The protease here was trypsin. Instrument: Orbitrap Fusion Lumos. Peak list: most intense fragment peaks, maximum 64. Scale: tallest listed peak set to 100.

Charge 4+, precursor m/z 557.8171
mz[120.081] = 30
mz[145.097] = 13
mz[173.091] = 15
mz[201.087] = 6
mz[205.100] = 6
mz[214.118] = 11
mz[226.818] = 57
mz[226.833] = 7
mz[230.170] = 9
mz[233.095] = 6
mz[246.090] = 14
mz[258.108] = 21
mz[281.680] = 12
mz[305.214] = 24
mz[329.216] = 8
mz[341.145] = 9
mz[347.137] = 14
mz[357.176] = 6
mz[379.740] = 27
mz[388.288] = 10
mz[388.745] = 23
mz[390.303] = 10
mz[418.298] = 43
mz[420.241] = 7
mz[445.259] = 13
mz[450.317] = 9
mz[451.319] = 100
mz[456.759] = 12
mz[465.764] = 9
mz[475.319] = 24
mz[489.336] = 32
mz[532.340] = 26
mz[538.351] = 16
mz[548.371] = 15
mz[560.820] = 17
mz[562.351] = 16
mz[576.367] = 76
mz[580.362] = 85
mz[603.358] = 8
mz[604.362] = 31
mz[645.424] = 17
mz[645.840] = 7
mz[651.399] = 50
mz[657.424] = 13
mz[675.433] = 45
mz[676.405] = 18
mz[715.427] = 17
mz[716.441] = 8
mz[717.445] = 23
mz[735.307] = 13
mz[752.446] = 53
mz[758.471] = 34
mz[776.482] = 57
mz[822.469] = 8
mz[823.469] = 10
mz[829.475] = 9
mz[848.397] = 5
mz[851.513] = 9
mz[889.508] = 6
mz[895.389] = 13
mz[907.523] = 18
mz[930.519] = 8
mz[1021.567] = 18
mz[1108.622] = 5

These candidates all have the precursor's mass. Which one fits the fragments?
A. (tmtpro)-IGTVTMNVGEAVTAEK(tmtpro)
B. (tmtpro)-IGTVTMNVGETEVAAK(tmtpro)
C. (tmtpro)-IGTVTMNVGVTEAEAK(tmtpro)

A
Compare the matched b and y ions: 13 for A, 9 for B and 10 for C.

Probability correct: 0.99
Annotated peaks: 145.097 internal TA-CO, 173.091 internal TA, 201.087 internal EA, 205.100 internal TM-CO, 214.118 internal NV, 233.095 internal TM, 246.090 internal MN, 258.108 internal GEA, 281.680 y2-H2O(2+), 305.214 intact tag, 347.137 internal TMN, 357.176 internal VGEA, 390.303 a1, 418.298 b1, 451.319 y1, 475.319 b2, 548.371 a3, 562.351 y2-H2O, 576.367 b3, 580.362 y2, 651.399 y3, 657.424 b4-H2O, 675.433 b4, 752.446 y4, 758.471 b5-H2O, 776.482 b5, 851.513 y5, 889.508 b6-H2O, 907.523 b6, 1021.567 b7, 1108.622 y8